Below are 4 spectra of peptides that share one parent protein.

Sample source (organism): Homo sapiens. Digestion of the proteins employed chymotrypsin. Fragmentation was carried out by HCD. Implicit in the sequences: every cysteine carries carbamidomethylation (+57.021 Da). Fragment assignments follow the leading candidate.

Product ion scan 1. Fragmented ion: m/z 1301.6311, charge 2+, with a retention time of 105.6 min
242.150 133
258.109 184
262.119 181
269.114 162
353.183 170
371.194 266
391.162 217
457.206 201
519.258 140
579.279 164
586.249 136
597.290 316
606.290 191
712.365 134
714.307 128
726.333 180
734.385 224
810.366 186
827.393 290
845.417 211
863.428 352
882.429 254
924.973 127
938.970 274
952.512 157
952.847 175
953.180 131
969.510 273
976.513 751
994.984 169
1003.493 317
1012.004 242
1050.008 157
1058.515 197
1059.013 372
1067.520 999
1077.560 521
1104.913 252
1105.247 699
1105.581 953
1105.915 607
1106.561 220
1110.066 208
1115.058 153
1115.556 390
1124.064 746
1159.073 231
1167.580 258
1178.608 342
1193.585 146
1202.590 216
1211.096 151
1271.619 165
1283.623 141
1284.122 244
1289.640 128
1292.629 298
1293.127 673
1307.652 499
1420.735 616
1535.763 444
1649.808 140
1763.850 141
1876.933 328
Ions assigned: 269.114 y2, 597.290 y5, 726.333 y6, 1106.561 y19++, 262.119 b2, 391.162 b3, 519.258 b4, 606.290 b5, 734.385 b6, 863.428 b7, 976.513 b8, 1077.560 b9, 1178.608 b10, 1307.652 b11, 1420.735 b12, 1535.763 b13, 1649.808 b14, 1763.850 b15, 882.429 b15++, 1876.933 b16, 938.970 b16++, 1003.493 b17++, 1124.064 b19++, 1167.580 b20++, 1211.096 b21++, 579.279 y5-H2O, 845.417 b7-H2O, 1289.640 b11-H2O, 994.984 b17-NH3++, 1058.515 b18-H2O++, 1059.013 b18-NH3++, 1115.058 b19-H2O++, 1115.556 b19-NH3++, 1159.073 b20-NH3++, 1202.590 b21-NH3++, 1292.629 prec-H2O++, 1293.127 prec-NH3++, 242.150 QI internal, 258.109 EQ internal, 353.183 IEQ-H2O internal, 371.194 IEQ internal, 457.206 IDNN internal
Top candidate: FNEKSKELTTEIDNNIEQISSY [0.99]

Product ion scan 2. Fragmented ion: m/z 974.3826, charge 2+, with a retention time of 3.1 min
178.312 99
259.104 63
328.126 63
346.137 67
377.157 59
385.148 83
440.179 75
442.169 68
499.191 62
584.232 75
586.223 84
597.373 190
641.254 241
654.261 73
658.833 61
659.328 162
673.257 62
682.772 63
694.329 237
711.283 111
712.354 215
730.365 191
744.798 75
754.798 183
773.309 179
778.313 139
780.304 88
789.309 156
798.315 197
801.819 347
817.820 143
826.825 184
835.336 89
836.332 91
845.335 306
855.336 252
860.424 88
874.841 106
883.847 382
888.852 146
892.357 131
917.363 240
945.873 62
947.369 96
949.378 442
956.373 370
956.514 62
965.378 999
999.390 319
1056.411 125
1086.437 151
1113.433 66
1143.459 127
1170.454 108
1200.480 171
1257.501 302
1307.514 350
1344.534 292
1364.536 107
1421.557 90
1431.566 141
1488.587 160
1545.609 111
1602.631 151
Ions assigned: 440.179 y5, 584.232 y7, 641.254 y8, 778.313 y9, 835.336 y10, 892.357 y11, 949.378 y12, 1086.437 y13, 1143.459 y14, 1200.480 y15, 1257.501 y16, 1344.534 y17, 1431.566 y18, 1488.587 y19, 744.798 y19++, 1545.609 y20, 773.309 y20++, 1602.631 y21, 801.819 y21++, 845.335 y22++, 888.852 y23++, 917.363 y24++, 945.873 y25++, 259.104 b4, 346.137 b5, 999.390 b14, 1056.411 b15, 1113.433 b16, 1170.454 b17, 1307.514 b18, 654.261 b18++, 1364.536 b19, 682.772 b19++, 1421.557 b20, 711.283 b20++, 754.798 b21++, 798.315 b22++, 826.825 b23++, 855.336 b24++, 883.847 b25++, 836.332 y22-H2O++, 328.126 b5-H2O, 385.148 b6-H2O, 442.169 b7-H2O, 499.191 b8-H2O, 586.223 b9-H2O, 673.257 b10-H2O, 789.309 b22-H2O++, 817.820 b23-H2O++, 874.841 b25-H2O++, 965.378 prec-H2O++
Top candidate: GGGSSGGGSSGGGHGGGHGGSSGGGY [0.99]

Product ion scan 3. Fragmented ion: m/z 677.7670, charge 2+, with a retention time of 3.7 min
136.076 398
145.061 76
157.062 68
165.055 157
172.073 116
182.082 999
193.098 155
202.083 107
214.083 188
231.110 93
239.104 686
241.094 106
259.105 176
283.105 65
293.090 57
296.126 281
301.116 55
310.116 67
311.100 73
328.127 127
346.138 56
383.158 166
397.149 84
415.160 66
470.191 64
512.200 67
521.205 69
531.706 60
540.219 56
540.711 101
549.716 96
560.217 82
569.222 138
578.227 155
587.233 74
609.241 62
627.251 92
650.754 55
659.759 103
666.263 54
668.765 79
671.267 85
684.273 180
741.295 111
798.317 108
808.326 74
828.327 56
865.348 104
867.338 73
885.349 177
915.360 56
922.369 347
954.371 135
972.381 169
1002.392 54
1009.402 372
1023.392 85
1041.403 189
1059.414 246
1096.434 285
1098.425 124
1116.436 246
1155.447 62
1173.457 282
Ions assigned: 182.082 y1, 239.104 y2, 296.126 y3, 383.158 y4, 470.191 y5, 671.267 y8, 808.326 y9, 865.348 y10, 922.369 y11, 1009.402 y12, 1096.434 y13, 172.073 b3, 259.105 b4, 346.138 b5, 684.273 b9, 741.295 b10, 798.317 b11, 885.349 b12, 972.381 b13, 1059.414 b14, 1116.436 b15, 1173.457 b16, 587.233 b16++, 241.094 b4-H2O, 328.127 b5-H2O, 415.160 b6-H2O, 666.263 b9-H2O, 867.338 b12-H2O, 954.371 b13-H2O, 1041.403 b14-H2O, 521.205 b14-H2O++, 1098.425 b15-H2O, 549.716 b15-H2O++, 1155.447 b16-H2O, 578.227 b16-H2O++, 231.110 a4, 668.765 prec-H2O++, 145.061 GS internal, 202.083 GGS internal, 136.076 Y immonium
Top candidate: GGGSSSGGHGGSSSGGY [0.99]

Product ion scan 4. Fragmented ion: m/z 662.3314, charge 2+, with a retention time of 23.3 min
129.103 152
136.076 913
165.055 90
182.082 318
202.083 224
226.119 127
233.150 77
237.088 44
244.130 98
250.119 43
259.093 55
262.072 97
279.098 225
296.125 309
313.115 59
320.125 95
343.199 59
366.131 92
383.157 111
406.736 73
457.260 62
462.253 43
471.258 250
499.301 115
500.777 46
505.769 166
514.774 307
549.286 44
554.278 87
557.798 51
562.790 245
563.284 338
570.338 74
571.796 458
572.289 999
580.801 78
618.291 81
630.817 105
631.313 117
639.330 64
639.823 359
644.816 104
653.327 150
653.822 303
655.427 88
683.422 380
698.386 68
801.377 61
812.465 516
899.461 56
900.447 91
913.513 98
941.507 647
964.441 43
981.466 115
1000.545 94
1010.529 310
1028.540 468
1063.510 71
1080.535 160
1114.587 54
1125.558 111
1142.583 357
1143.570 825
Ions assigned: 182.082 y1, 296.125 y2, 383.157 y3, 981.466 y8, 1080.535 y9, 244.130 b2, 343.199 b3, 499.301 b4, 570.338 b5, 683.422 b6, 812.465 b7, 406.736 b7++, 941.507 b8, 471.258 b8++, 1028.540 b9, 514.774 b9++, 1142.583 b10, 571.796 b10++, 279.098 y2-NH3, 366.131 y3-NH3, 964.441 y8-NH3, 1063.510 y9-NH3, 226.119 b2-H2O, 462.253 b8-H2O++, 1010.529 b9-H2O, 505.769 b9-H2O++, 1125.558 b10-NH3, 562.790 b10-H2O++, 563.284 b10-NH3++, 655.427 a6, 913.513 a8, 1000.545 a9, 1114.587 a10, 653.327 prec-H2O++, 653.822 prec-NH3++, 202.083 SN internal, 259.093 EE internal, 136.076 Y immonium
Top candidate: DKVRALEESNY [0.99]

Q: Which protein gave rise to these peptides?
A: Keratin, type I cytoskeletal 10 (KRT10, P13645).

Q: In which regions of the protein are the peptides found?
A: DKVRALEESNY (162-172), FNEKSKELTTEIDNNIEQISSY (340-361), GGGSSGGGSSGGGHGGGHGGSSGGGY (474-499), GGGSSSGGHGGSSSGGY (514-530).

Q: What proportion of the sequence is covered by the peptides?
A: 13% of the protein: 76 of 584 residues.